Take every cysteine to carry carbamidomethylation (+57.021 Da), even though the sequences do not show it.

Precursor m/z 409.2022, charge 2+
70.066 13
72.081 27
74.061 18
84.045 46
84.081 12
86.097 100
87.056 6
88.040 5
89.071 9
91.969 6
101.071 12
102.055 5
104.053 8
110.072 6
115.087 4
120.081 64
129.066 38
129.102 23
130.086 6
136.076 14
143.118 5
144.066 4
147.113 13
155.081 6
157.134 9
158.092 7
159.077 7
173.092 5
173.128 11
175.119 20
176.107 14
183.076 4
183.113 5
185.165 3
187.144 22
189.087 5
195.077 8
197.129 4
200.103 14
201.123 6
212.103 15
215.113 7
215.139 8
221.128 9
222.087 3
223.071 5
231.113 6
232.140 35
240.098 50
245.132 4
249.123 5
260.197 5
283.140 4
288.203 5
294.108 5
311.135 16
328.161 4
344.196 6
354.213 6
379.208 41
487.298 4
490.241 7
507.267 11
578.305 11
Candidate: [-17.0265]-QQAQFGR, confident
Chemical formula: C35H52N12O11 | Mass error: +2.4 ppm | Cleavages seen: 5 of 6 | Stretches of unproven order: Q1-Q2
Ions assigned: [(84.05, "a1"), (101.07, "immonium Q"), (120.08, "immonium F"), (158.09, "y1-17"), (175.12, "y1"), (212.10, "a2"), (215.11, "y2-17"), (222.09, "b2-18"), (223.07, "b2-17"), (232.14, "y2"), (240.10, "b2"), (283.14, "a3"), (294.11, "b3-17"), (311.14, "b3"), (328.16, "int QAQ"), (379.21, "y3"), (490.24, "y4-17"), (507.27, "y4"), (578.31, "y5")]

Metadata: Digestion of the proteins employed trypsin. The fragmentation method was HCD, and the measurements were made on Q Exactive.